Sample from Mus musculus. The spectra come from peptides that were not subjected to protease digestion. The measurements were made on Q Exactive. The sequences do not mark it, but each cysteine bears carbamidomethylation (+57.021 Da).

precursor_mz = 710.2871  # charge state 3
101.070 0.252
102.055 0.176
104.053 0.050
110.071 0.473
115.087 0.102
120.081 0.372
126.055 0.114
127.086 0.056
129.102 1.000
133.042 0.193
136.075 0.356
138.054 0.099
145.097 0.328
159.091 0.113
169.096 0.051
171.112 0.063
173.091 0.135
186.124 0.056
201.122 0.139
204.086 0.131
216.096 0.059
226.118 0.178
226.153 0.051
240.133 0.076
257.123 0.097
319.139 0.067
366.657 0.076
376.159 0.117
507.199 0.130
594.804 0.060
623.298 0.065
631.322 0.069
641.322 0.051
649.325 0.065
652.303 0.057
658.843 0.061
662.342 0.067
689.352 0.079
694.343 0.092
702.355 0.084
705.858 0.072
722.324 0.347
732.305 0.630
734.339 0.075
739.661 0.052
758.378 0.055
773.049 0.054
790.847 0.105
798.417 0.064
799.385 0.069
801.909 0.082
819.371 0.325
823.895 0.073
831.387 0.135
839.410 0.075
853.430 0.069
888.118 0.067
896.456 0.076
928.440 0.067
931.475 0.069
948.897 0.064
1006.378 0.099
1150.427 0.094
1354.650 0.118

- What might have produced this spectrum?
  TANKCFPCGSGGCPQMGHY [0.99]

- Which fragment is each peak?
  101.070 imm Q
104.053 imm M
110.071 imm H
120.081 imm F
133.042 imm C(cam)
136.075 imm Y
145.097 a2
173.091 b2
226.118 int. PQ
319.139 y2
366.657 y6++
376.159 y3
507.199 y4
722.324 b6
732.305 y6
819.371 b7
1006.378 y9
1150.427 y11

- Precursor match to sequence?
  The mass error is +0.5 ppm, as the calculated m/z is 710.2867.